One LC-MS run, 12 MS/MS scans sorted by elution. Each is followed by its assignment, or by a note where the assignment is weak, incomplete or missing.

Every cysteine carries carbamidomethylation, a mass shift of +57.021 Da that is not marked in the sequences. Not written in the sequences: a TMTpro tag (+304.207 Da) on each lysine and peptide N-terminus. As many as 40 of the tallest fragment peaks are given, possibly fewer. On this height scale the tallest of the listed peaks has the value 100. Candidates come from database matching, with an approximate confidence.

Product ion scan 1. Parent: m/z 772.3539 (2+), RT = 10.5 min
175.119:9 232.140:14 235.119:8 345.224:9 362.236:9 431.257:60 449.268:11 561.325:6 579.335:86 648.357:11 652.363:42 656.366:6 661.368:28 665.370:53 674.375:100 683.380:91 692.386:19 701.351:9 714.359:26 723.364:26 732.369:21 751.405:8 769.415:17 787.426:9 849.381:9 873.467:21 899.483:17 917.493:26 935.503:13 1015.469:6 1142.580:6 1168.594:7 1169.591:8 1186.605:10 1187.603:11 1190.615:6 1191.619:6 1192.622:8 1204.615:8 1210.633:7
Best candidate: GS[+79.9663]PATS[+79.9663]PHLGR (prob. 98%)
Labelled peaks: 175.12 = y1, 232.14 = y2, 345.22 = y3, 362.24 = b1, 431.26 = b2-H3PO4, 579.34 = y5, 648.36 = y6-H3PO4, 723.36 = precursor-H3PO4++, 917.49 = y9-H3PO4, 1015.47 = y9

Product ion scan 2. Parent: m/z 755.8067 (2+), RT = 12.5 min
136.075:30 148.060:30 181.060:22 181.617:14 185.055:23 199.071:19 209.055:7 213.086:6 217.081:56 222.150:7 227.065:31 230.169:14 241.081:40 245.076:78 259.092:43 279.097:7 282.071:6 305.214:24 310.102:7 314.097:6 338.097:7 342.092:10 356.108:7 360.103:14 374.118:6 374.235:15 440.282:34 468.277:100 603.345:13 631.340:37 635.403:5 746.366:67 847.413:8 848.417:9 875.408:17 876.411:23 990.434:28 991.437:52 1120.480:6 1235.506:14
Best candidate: YYDEDEDEE (prob. 99%)
Labelled peaks: 136.08 = Imm-Y, 148.06 = y1, 217.08 = int DE-CO, 227.07 = int DE-H2O, 245.08 = int DE, 259.09 = y2-H2O, 279.10 = int YD, 305.21 = cleaved tag, 342.09 = int DED-H2O, 360.10 = int DED, 374.12 = y3-H2O, 440.28 = a1, 468.28 = b1, 603.35 = a2, 631.34 = b2, 746.37 = b3, 847.41 = a4, 875.41 = b4, 990.43 = b5

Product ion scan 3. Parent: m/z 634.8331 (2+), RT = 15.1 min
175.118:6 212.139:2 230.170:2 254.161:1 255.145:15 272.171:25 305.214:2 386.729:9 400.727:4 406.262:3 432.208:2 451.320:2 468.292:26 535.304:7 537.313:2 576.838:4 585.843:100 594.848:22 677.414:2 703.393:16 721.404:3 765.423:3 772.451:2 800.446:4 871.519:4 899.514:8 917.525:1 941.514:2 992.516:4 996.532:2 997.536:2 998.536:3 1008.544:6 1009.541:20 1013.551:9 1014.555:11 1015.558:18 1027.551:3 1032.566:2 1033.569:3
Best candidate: TEVS[+79.9663]PVPR (prob. 99%)
Labelled peaks: 175.12 = y1, 254.16 = y2-H2O, 255.15 = y2-NH3, 272.17 = y2, 305.21 = cleaved tag, 406.26 = b1, 432.21 = y7++, 468.29 = y4, 535.30 = b2, 537.31 = y5-H3PO4, 585.84 = precursor-H3PO4++, 703.39 = b4-H3PO4, 765.42 = y7-H3PO4, 800.45 = b5-H3PO4, 899.51 = b6-H3PO4

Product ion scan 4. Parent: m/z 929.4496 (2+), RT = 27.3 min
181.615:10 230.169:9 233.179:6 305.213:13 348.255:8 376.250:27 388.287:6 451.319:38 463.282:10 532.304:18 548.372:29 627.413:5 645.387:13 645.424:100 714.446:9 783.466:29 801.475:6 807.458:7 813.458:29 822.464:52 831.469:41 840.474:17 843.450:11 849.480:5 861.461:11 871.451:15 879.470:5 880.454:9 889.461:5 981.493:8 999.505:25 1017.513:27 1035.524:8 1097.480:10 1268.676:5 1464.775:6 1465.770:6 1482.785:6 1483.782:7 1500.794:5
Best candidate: ASS[+79.9663]LSESS[+79.9663]PPK (prob. 85%) / ASSLS[+79.9663]ESS[+79.9663]PPK (prob. 10%)
Labelled peaks for the leading candidate: 305.21 = cleaved tag, 348.26 = a1, 376.25 = b1, 451.32 = y1, 463.28 = b2, 532.30 = b3-H3PO4, 548.37 = y2, 627.41 = y3-H2O, 645.39 = b4-H3PO4, 645.42 = y3, 714.45 = y4-H3PO4, 801.48 = y5-H3PO4, 861.46 = b6-H3PO4, 880.45 = precursor-H3PO4++

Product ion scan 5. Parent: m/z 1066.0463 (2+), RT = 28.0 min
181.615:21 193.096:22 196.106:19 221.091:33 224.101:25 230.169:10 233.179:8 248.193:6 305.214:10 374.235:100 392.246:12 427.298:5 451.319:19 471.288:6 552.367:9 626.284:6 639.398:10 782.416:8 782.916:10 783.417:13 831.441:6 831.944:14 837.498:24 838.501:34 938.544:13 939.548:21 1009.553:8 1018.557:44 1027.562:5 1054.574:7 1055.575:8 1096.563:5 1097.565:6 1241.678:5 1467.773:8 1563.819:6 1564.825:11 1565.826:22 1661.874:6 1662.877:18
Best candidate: S[+79.9663]PPPESVDTPTSTK (prob. 70%) / SPPPES[+79.9663]VDTPTSTK (prob. 15%)
Labelled peaks for the leading candidate: 305.21 = cleaved tag, 451.32 = y1, 471.29 = b2-H3PO4, 552.37 = y2, 639.40 = y3, 837.50 = y5, 938.54 = y6

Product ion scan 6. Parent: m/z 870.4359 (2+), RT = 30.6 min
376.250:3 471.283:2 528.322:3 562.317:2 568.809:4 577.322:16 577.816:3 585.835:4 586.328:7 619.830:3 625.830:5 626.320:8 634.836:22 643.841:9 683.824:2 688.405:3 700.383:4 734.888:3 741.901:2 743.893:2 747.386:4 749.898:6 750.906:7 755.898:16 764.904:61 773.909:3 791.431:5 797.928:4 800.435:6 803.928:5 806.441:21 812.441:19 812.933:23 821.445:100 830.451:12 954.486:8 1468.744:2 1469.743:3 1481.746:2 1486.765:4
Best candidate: AS[+79.9663]SRPRPDDLEI (prob. 50%) / ASS[+79.9663]RPRPDDLEI (prob. 50%)
Labelled peaks for the leading candidate: 376.25 = b1, 471.28 = b6-H3PO4++, 577.32 = b8-H3PO4++, 634.84 = b9-H3PO4++, 683.82 = b9++, 688.41 = b4-H3PO4, 755.90 = b11-H3PO4++, 821.45 = precursor-H3PO4++, 954.49 = y8

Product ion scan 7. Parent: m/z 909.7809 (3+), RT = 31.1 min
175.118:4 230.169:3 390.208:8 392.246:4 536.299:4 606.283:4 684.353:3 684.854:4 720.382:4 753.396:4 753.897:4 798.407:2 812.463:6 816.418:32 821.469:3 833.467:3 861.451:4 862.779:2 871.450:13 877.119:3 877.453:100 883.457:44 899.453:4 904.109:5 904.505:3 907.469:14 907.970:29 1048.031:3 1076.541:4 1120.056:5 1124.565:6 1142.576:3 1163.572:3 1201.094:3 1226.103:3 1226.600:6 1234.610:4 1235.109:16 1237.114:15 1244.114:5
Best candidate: SSGPSLAGTAESRPQT[+79.9663]PLSEASGR (prob. 95%)
Labelled peaks: 175.12 = y1, 390.21 = y4, 392.25 = b1, 536.30 = b3, 606.28 = y6, 684.35 = y13-H3PO4++, 684.85 = y13-H3PO4++ iso1, 720.38 = b5, 753.40 = b13++, 753.90 = b13++ iso1, 798.41 = y8-H2O, 816.42 = y8, 833.47 = b6, 877.12 = precursor-H3PO4+++, 899.45 = y9-H3PO4, 904.11 = precursor-NH3+++, 904.51 = b7, 907.47 = b16-H3PO4++, 907.97 = b16-H3PO4++ iso1, 1124.57 = y11-H3PO4

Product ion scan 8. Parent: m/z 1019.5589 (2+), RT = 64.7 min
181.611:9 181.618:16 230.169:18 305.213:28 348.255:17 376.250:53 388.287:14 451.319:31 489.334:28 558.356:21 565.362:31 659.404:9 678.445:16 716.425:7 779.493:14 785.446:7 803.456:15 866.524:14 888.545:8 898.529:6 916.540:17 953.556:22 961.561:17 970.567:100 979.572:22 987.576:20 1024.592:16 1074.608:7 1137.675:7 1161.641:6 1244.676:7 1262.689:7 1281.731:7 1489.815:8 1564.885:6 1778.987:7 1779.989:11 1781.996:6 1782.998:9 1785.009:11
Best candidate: AIS[+79.9663]TGSLASSTLNK (prob. 90%) / AIST[+79.9663]GSLASSTLNK (prob. 10%)
Labelled peaks for the leading candidate: 305.21 = cleaved tag, 348.26 = a1, 376.25 = b1, 451.32 = y1, 489.33 = b2, 558.36 = b3-H3PO4, 565.36 = y2, 659.40 = b4-H3PO4, 678.45 = y3, 716.43 = b5-H3PO4, 779.49 = y4, 803.46 = b6-H3PO4, 866.52 = y5, 916.54 = b7-H3PO4, 953.56 = y6, 970.57 = precursor-H3PO4++, 987.58 = b8-H3PO4, 1024.59 = y7, 1074.61 = b9-H3PO4, 1137.68 = y8, 1161.64 = b10-H3PO4, 1262.69 = b11-H3PO4, 1281.73 = y10, 1489.82 = b13-H3PO4, 1564.89 = y13-H3PO4

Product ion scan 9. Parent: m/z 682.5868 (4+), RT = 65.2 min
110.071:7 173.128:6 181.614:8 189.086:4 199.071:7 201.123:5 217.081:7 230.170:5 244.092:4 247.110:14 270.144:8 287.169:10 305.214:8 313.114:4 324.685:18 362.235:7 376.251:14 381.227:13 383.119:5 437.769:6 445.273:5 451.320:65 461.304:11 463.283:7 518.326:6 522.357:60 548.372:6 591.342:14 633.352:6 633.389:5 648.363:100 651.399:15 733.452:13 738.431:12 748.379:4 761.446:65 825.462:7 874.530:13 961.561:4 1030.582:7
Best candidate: ASQGLLSS[+79.9663]IENSESDSSEAK (prob. 40%) / ASQGLLSSIENS[+79.9663]ESDSSEAK (prob. 25%) / ASQGLLSSIENSES[+79.9663]DSSEAK (prob. 25%)
Labelled peaks for the leading candidate: 173.13 = int LS-CO, 189.09 = int SE-CO, 199.07 = int SE-H2O, 201.12 = int LS, 217.08 = int SE, 244.09 = int EN, 305.21 = cleaved tag, 376.25 = b1, 445.27 = b2-H2O, 451.32 = y1, 463.28 = b2, 522.36 = y2, 591.34 = b3, 633.39 = y3-H2O, 648.36 = b4, 651.40 = y3, 733.45 = a5, 738.43 = y4, 761.45 = b5, 825.46 = y5, 874.53 = b6, 961.56 = b7, 1030.58 = b8-H3PO4

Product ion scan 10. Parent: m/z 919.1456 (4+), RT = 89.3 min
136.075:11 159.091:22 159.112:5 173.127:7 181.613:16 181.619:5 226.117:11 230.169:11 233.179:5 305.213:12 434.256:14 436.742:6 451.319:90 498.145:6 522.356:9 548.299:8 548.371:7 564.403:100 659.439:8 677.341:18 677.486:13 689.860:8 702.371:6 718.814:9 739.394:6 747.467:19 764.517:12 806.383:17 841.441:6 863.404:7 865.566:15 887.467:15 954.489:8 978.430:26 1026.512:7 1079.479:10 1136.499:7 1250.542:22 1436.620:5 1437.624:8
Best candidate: ENEEGDTGNWYS[+79.9663]S[+79.9663]DEDEGGSSVTSILK (prob. 15%) / ENEEGDTGNWYSSDEDEGGS[+79.9663]S[+79.9663]VTSILK (prob. 15%) / ENEEGDTGNWYS[+79.9663]SDEDEGGS[+79.9663]SVTSILK (prob. 15%) / ENEEGDTGNWYS[+79.9663]SDEDEGGSS[+79.9663]VTSILK (prob. 15%)
Labelled peaks for the leading candidate: 136.08 = Imm-Y, 159.09 = Imm-W, 305.21 = cleaved tag, 434.26 = b1, 451.32 = y1, 548.30 = b2, 564.40 = y2, 677.34 = b3, 677.49 = y3, 764.52 = y4, 806.38 = b4, 863.40 = b5, 865.57 = y5, 978.43 = b6, 1079.48 = b7, 1136.50 = b8, 1250.54 = b9, 1436.62 = b10, 1437.62 = b10 iso1

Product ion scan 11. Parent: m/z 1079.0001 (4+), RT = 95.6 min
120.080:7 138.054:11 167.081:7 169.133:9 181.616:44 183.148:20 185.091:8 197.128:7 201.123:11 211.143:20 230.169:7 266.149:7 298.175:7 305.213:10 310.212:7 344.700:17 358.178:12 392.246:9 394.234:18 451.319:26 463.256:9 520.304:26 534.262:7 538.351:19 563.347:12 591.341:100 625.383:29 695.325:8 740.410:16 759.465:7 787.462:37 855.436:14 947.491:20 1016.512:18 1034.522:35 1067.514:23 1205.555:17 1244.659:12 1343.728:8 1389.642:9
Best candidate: SQAPVCSPLVFSDPLM[+15.9949]GPASASSSNPSSS[+79.9663]PDDDSSK (prob. 40%) / SQAPVCSPLVFSDPLM[+15.9949]GPASASSSNPS[+79.9663]SSPDDDSSK (prob. 10%) / SQAPVCSPLVFSDPLM[+15.9949]GPASASSSNPSS[+79.9663]SPDDDSSK (prob. 10%) / SQAPVCSPLVFSDPLM[+15.9949]GPASASSS[+79.9663]NPSSSPDDDSSK (prob. 10%)
Labelled peaks for the leading candidate: 120.08 = Imm-F, 167.08 = int SP-H2O, 169.13 = int PV-CO, 183.15 = int PL-CO, 185.09 = int SP, 197.13 = int PV, 211.14 = int PL, 298.18 = int SPL, 305.21 = cleaved tag, 310.21 = int PLV, 358.18 = int PLM[+15.9949], 392.25 = b1, 451.32 = y1, 520.30 = b2, 534.26 = y7++, 538.35 = y2, 563.35 = a3, 591.34 = b3, 625.38 = y3, 740.41 = y4, 759.47 = a5, 787.46 = b5, 855.44 = y5, 947.49 = b6, 1016.51 = b7-H2O, 1034.52 = b7, 1067.51 = y7, 1244.66 = b9, 1343.73 = b10

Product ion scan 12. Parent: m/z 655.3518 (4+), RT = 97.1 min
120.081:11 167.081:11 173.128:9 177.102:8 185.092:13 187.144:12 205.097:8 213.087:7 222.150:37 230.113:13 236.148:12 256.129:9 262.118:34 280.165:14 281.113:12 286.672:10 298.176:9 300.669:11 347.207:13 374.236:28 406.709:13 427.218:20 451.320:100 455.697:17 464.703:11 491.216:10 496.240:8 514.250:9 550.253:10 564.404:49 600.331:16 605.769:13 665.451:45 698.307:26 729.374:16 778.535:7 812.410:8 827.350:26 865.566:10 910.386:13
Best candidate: S[+79.9663]PEETATQVPSLESLTLK (prob. 90%)
Labelled peaks: 167.08 = int PS-H2O, 185.09 = int PS, 230.11 = int TQ, 280.17 = int PSL-H2O, 298.18 = int PSL, 427.22 = int PSLE, 451.32 = y1, 514.25 = int PSLES, 564.40 = y2, 600.33 = b3-H3PO4, 665.45 = y3, 698.31 = b3, 729.37 = b4-H3PO4, 778.54 = y4, 827.35 = b4, 865.57 = y5, 910.39 = b5-H2O

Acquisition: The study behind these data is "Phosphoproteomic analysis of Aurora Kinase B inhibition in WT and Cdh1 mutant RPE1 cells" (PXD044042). Origin (species): Homo sapiens. Experimental condition: strain: RPE1; material: cells; tmt mix: wild type and Cdh1 mutant, barasertib and untreated. Cleaved with trypsin. Run on Orbitrap Eclipse, fragmented with HCD.